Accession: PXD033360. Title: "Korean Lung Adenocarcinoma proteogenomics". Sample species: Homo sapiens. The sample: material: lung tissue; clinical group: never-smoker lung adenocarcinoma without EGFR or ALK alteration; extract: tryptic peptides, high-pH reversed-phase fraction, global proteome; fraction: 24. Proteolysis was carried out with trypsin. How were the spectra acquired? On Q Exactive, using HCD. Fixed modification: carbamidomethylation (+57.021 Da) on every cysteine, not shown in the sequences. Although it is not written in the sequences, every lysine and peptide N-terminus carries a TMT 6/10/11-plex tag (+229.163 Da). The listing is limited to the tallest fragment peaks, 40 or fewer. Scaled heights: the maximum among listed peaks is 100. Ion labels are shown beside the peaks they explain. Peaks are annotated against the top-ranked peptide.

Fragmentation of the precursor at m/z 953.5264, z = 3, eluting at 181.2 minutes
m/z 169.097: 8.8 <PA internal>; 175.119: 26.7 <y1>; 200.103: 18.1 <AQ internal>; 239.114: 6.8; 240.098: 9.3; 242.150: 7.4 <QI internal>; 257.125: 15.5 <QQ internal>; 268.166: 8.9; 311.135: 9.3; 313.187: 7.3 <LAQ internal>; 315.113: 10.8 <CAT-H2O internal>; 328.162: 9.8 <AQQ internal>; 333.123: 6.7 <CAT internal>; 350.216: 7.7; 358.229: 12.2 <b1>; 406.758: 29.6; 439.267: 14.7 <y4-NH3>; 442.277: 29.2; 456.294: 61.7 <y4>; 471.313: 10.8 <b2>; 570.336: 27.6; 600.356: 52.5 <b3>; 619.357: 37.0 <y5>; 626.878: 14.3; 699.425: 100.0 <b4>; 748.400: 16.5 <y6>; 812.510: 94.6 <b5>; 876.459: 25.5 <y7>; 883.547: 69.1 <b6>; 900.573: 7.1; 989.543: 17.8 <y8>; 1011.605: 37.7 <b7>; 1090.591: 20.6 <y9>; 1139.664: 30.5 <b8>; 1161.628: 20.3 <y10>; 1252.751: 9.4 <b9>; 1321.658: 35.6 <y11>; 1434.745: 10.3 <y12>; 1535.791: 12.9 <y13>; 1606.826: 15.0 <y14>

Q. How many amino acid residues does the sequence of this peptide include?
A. Number of residues: 23.

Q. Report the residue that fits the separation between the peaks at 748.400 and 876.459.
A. A difference of 128.059 is observed; it matches glutamine (Q), residue mass 128.059.

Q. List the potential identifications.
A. QLEVLAQQIATLCATLQEYPAIR
Est. probability: 99%
Other contenders: none close